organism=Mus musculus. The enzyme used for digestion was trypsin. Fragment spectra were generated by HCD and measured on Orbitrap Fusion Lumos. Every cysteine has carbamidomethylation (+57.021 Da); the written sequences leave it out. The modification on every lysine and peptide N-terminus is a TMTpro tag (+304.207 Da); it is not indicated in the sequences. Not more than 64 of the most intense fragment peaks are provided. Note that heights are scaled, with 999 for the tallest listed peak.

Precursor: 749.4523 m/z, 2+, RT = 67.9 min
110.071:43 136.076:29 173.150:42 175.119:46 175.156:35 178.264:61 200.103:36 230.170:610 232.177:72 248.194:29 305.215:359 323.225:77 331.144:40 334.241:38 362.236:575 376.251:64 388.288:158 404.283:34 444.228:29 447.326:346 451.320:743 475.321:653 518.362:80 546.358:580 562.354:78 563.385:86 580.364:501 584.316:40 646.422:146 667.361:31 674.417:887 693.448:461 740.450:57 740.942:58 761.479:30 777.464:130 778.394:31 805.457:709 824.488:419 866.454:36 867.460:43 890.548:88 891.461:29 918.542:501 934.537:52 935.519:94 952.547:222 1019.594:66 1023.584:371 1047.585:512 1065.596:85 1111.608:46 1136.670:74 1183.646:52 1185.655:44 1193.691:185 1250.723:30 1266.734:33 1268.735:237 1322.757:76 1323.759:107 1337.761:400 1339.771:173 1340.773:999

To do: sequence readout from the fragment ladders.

Precursor record: m/z 749.4523 | charge 2+ | neutral mass 1496.890 Da.

The y ladder begins at 19.018 (water plus a proton) and is read from the C-terminus:
y1 451.320: +432.302 = K(+304.21)
y2 580.364: +129.044 = E
y3 693.448: +113.084 = L/I
y4 824.488: +131.040 = M
y5 952.547: +128.059 = Q
y6 1023.584: +71.037 = A
y7 1136.670: +113.086 = L/I
Difference between MH+ and the last y ion: 361.23 = G with the terminal +304.21

b ions, from the N-terminus, starting at a proton (1.007):
b1 362.236: +361.229 = G with the terminal +304.21
b2 475.321: +113.085 = L/I
b3 546.358: +71.037 = A
b4 674.417: +128.059 = Q
b5 805.457: +131.040 = M
b6 918.542: +113.085 = L/I
b7 1047.585: +129.043 = E
From the last b ion up to MH+ less water: 432.30 = K(+304.21)

Assigned peptide GIAQMLEK, theoretical mass 1496.888 Da. Caveat: nothing in these steps tells L from I.

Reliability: almost certain
Peak labels: internal-AQ at 200.103, cleaved tag at 305.215, internal-AQM at 331.144, a1 at 334.241, b1 at 362.236, internal-IAQM at 444.228, a2 at 447.326, y1 at 451.320, b2 at 475.321, a3 at 518.362, b3 at 546.358, y2-H2O at 562.354, y2 at 580.364, a4 at 646.422, b4 at 674.417, y3 at 693.448, parent-H2O(2+) at 740.450, parent-NH3(2+) at 740.942, a5 at 777.464, b5 at 805.457, y4 at 824.488, a6 at 890.548, b6 at 918.542, y5-H2O at 934.537, y5-NH3 at 935.519, y5 at 952.547, a7 at 1019.594, y6 at 1023.584, b7 at 1047.585, y7 at 1136.670